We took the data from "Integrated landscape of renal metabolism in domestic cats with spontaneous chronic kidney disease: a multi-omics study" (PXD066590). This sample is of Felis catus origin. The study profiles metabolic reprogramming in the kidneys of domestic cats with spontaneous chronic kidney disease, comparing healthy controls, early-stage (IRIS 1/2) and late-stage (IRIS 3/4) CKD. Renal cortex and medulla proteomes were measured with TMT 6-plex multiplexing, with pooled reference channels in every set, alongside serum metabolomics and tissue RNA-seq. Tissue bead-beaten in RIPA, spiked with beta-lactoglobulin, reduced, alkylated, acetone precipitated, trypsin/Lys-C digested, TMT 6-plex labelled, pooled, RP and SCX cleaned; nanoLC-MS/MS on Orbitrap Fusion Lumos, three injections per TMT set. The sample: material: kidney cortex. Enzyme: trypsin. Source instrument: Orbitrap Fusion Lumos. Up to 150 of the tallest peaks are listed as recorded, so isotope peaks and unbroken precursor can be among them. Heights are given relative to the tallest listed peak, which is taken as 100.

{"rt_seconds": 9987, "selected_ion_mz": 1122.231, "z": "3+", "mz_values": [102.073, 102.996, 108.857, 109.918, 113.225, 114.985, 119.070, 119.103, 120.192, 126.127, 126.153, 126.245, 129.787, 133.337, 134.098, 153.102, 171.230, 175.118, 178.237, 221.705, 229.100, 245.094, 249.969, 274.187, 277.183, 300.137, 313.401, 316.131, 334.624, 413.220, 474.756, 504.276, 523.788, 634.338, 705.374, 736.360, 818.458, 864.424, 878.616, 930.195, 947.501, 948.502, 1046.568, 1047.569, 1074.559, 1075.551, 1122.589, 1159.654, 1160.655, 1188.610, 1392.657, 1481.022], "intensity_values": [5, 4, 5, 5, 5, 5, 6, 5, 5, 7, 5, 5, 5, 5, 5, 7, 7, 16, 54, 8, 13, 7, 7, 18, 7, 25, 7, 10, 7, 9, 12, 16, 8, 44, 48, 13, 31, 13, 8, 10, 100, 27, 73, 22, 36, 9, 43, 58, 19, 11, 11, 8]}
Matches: {"[TMT6plex]-AFADALEVIPMALAENSGM[Oxidation]NPIQTMTEVR": "80%", "[TMT6plex]-AFADALEVIPM[Oxidation]ALAENSGMNPIQTMTEVR": "15%"}
The doubt is over which residue is modified.
Observed mass: 3363.671 Da
Peak assignments, taking the likeliest candidate:
947.501 → b7
1046.568 → b8
1159.654 → b9
705.374 → b5
634.338 → b4
1074.559 → y9
818.458 → b6
948.502 → b7 M+1
300.137 → internal PMA
1047.569 → b8 M+1
1160.655 → b9 M+1
274.187 → y2
504.276 → y4
175.118 → y1
736.360 → y6
864.424 → y7
229.100 → internal PM
1188.610 → y10
1392.657 → y12
413.220 → internal IPMA
126.127 → tag reporter